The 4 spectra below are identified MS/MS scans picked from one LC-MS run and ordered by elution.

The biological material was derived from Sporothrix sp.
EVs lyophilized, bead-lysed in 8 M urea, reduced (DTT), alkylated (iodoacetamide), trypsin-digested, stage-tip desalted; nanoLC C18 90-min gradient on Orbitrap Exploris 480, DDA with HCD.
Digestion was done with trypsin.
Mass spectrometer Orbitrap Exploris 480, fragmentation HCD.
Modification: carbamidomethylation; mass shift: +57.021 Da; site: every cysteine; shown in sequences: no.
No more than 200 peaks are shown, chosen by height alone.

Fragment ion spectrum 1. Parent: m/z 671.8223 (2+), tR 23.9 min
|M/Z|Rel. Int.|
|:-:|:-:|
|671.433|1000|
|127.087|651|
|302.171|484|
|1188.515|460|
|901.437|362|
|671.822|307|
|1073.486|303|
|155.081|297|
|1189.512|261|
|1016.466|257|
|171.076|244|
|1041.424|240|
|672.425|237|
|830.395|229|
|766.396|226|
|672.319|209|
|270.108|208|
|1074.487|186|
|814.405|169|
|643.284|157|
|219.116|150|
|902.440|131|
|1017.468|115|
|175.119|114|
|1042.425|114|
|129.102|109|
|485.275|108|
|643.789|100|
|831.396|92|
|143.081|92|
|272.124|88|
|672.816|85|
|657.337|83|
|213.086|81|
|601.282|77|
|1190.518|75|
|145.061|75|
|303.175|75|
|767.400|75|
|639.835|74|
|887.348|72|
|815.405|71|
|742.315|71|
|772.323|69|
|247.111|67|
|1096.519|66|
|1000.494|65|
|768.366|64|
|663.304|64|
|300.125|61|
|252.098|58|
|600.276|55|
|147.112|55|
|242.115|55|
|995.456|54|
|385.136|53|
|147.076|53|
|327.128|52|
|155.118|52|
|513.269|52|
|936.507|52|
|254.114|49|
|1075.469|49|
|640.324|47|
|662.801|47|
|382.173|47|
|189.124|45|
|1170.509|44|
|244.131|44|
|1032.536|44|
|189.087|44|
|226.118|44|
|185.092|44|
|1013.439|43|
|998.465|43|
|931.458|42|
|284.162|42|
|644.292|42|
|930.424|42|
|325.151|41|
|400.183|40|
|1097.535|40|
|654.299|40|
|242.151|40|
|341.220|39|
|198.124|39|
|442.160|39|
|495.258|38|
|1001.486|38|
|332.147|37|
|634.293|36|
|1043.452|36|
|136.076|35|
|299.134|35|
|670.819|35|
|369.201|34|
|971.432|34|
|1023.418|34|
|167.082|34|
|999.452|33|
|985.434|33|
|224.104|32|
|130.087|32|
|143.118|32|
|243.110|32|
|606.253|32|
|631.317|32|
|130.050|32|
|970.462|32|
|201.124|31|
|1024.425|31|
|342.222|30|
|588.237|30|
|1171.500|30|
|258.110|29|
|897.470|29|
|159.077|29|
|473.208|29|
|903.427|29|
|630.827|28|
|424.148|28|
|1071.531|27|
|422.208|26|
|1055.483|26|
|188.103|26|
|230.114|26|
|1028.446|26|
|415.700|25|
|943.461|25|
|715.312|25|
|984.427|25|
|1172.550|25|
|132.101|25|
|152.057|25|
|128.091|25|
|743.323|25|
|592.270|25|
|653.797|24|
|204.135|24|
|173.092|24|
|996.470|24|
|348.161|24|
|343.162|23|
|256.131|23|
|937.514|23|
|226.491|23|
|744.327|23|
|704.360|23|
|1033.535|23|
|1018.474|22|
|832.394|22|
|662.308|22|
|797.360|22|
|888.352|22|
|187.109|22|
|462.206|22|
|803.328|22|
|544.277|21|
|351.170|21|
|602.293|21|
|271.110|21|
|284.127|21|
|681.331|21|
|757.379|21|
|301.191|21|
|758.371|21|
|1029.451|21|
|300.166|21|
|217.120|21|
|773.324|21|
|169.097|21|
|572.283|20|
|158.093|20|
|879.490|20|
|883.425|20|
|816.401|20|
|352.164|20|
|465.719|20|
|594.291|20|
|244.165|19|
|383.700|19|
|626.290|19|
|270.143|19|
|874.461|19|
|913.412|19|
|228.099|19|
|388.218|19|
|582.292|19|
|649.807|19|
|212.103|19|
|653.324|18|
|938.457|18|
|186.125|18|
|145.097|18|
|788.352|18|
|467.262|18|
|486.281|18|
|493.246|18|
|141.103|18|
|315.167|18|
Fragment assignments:
y1-H2O	129.10
y1-NH3	130.09
y1	147.11
y2-H2O	186.13
y2-NH3	187.11
y2	204.14
a2	219.12
b2	247.11
b3-CH4SO	284.16
b3	348.16
y3	351.17
y4	422.21
b5	462.21
y5	493.25
y6	594.29
b7	662.31
parent-NH3 2+	663.30
parent 2+	671.82
parent 2+ iso1	672.32
parent 2+ iso2	672.82
y7	681.33
y8-CH4SO	704.36
y8	768.37
y10-CH4SO	874.46
b10-H2O	903.43
y10	938.46
y12-CH4SO	1032.54
y12-CH4SO iso1	1033.54
y12	1096.52
Leading candidate: M[Oxidation]VTGGISSTAAM[Oxidation]GK 0.90
Cleavages seen: 12 of 13

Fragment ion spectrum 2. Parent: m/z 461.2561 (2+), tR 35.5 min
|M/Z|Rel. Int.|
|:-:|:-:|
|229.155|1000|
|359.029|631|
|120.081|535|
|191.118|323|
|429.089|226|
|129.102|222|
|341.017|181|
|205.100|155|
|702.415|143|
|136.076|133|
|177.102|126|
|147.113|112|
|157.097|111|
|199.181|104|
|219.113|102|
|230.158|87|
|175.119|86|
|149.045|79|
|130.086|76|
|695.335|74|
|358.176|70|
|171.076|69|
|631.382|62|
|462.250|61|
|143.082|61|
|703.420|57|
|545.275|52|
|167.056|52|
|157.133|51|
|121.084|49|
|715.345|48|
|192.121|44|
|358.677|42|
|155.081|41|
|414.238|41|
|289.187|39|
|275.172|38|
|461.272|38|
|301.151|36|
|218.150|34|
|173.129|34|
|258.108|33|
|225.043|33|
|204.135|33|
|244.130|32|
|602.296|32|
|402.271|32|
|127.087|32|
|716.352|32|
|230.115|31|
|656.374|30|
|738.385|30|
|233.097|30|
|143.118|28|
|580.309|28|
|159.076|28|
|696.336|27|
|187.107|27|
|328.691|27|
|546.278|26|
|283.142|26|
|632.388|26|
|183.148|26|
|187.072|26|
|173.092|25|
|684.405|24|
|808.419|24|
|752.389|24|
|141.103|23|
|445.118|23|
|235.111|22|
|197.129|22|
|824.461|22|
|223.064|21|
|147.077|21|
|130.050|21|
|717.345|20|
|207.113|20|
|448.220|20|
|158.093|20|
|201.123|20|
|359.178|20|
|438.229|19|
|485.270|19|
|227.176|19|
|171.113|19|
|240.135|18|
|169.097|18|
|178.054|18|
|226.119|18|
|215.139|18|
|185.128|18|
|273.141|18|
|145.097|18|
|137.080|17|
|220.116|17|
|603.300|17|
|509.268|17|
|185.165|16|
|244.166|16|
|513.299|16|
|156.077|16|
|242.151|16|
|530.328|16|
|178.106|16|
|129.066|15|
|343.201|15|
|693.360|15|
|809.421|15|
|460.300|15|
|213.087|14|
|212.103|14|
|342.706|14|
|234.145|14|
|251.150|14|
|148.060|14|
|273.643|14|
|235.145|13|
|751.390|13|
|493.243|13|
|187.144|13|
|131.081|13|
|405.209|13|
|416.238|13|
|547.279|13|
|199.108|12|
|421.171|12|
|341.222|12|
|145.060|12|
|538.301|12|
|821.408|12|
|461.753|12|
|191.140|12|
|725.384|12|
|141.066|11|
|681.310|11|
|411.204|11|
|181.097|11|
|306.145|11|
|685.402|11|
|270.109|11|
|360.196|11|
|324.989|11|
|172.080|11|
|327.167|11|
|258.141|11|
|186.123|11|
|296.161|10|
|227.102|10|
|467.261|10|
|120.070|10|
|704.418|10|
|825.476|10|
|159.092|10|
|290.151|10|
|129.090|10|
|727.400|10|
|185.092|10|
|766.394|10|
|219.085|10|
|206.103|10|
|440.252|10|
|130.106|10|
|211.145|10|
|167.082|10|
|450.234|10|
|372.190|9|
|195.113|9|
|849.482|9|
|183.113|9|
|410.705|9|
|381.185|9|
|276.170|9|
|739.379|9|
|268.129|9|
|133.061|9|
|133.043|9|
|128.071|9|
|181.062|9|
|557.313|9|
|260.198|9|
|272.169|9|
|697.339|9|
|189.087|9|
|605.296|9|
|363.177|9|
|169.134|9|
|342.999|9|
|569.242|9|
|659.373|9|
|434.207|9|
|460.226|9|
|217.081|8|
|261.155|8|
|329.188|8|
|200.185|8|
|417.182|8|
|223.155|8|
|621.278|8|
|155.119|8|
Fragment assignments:
y1-H2O	129.10
y1-NH3	130.09
y1-H2O iso1	130.11
immonium Y	136.08
immonium Y iso1	137.08
y1	147.11
y2-H2O	186.12
y2-NH3	187.11
a2	199.18
a2 iso1	200.19
y2	204.14
b2	227.18
y3	275.17
y5	509.27
y6	580.31
y7	695.34
y7 iso1	696.34
y7 iso2	697.34
y8	808.42
y8 iso1	809.42
Leading candidate: LLDAAYAGK 0.90
Cleavages seen: 7 of 8

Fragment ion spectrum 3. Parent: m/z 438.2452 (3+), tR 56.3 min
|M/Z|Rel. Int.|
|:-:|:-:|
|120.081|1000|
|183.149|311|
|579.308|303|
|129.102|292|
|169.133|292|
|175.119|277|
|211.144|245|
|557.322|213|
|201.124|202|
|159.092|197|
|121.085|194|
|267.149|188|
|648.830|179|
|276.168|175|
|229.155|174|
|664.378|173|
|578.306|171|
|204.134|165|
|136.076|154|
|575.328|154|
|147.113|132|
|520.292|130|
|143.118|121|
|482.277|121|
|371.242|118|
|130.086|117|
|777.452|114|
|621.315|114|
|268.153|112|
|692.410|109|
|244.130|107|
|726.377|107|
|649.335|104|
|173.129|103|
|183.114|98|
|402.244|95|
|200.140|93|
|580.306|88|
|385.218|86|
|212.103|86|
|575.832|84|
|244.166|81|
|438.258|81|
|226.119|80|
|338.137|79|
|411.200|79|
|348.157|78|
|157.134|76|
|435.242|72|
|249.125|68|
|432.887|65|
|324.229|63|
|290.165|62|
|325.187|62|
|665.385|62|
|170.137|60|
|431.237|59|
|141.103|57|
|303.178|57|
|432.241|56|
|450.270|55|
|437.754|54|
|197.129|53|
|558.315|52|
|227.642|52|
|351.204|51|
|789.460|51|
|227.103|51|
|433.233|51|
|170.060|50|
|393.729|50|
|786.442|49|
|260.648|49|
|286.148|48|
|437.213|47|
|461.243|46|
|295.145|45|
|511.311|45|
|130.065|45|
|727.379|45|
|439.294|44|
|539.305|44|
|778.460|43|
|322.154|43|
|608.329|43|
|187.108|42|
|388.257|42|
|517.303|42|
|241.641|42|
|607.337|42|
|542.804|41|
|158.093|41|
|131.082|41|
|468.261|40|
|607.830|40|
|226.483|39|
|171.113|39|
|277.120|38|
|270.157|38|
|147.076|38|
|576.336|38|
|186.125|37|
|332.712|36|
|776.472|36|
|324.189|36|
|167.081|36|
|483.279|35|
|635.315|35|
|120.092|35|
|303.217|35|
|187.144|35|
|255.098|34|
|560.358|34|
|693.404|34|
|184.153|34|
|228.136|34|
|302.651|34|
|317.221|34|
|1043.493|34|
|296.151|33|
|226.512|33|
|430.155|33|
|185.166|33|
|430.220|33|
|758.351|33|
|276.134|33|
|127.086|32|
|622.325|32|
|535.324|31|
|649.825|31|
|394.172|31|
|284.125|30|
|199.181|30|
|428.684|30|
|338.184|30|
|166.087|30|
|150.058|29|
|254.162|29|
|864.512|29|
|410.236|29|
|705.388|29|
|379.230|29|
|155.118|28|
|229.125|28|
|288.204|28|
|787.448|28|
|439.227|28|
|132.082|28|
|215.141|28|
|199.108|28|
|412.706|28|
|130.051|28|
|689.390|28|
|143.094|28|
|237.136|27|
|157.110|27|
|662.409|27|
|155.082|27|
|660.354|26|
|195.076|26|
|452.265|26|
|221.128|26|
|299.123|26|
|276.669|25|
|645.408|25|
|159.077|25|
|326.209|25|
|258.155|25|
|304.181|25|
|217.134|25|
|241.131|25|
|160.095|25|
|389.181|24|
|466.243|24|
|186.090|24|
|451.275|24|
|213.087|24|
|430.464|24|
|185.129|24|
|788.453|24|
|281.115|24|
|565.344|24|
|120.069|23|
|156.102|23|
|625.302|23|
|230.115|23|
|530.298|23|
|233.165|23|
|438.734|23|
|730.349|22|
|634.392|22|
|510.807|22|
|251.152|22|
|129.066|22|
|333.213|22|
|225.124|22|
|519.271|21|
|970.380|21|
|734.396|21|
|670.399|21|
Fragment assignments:
y1-H2O	157.11
y1-NH3	158.09
immonium W	159.09
immonium W iso1	160.10
y1	175.12
a2	201.12
b4 2+	241.64
y2-CH4SO	258.16
b5 2+	290.17
y4-NH3 2+	302.65
y2	322.15
y3-CH4SO	371.24
b3	385.22
b7-NH3 2+	431.24
y3	435.24
b4	482.28
b4 iso1	483.28
y8-CH4SO 2+	510.81
y8 2+	542.80
y4-CH4SO	557.32
y9-CH4SO 2+	575.33
y9-CH4SO 2+ iso1	575.83
y9-CH4SO 2+ iso2	576.34
y9 2+	607.34
y4	621.32
y5-CH4SO	670.40
b6	692.41
y5	734.40
y7-CH4SO	864.51
Leading candidate: VERPPIWIM[Oxidation]R 0.99
Cleavages seen: 9 of 9

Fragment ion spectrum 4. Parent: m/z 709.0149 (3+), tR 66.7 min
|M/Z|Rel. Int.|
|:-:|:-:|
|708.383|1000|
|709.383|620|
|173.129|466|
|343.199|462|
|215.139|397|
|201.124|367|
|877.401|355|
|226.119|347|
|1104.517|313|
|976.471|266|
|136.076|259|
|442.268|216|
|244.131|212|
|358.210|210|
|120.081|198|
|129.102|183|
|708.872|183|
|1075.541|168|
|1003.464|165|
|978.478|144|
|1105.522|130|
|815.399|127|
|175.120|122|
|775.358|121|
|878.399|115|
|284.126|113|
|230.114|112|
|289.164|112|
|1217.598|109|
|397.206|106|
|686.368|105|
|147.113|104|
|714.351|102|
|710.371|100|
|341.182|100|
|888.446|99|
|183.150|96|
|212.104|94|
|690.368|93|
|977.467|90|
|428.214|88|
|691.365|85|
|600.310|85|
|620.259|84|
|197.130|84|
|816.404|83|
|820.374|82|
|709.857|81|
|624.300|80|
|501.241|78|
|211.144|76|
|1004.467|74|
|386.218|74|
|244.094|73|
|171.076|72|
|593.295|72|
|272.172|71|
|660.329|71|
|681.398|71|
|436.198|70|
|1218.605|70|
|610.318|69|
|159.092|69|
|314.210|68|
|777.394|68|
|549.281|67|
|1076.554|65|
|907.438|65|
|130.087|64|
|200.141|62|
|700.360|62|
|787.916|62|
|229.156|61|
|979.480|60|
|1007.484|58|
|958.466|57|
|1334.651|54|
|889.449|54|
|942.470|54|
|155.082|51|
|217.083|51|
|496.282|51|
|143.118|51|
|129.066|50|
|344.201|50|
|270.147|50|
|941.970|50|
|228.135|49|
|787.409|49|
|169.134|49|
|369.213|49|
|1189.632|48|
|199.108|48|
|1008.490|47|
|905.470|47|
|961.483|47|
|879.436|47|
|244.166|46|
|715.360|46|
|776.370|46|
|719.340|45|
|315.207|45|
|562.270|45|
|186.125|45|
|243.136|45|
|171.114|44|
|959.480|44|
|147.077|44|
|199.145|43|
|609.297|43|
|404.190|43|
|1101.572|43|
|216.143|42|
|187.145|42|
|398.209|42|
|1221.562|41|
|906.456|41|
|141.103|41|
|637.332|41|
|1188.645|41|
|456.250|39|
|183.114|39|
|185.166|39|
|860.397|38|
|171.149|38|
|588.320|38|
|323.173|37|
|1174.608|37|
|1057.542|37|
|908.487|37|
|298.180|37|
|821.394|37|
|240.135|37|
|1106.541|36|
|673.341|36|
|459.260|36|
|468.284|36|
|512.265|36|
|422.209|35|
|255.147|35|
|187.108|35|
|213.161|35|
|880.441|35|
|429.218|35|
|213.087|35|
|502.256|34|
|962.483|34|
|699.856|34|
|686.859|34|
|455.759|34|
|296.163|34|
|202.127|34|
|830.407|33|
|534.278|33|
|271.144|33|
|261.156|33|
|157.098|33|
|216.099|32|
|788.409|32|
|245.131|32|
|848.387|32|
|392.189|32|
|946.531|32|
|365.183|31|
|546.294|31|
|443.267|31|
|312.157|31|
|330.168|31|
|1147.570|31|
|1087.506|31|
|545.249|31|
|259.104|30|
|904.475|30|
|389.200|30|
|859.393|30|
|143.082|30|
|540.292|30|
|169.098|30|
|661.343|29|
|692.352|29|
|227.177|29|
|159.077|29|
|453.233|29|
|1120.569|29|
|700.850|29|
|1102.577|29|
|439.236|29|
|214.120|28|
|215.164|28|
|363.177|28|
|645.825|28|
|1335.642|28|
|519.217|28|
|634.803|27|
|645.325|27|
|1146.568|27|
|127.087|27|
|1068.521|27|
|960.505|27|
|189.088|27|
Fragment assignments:
immonium Y	136.08
y1	175.12
a2	215.14
a2 iso1	216.14
b2	243.14
y2-NH3	255.15
y2	272.17
y3	386.22
y4	501.24
y9-NH3 2+	545.25
y5	600.31
y6	714.35
y6 iso1	715.36
y7	815.40
y7 iso1	816.40
y16 2+	941.97
y16 2+ iso1	942.47
y8	978.48
y8 iso1	979.48
y9	1106.54
b10	1147.57
y10	1221.56
y11	1334.65
Leading candidate: EIPNSHILDQYTNVDNPR 0.99
Cleavages seen: 12 of 17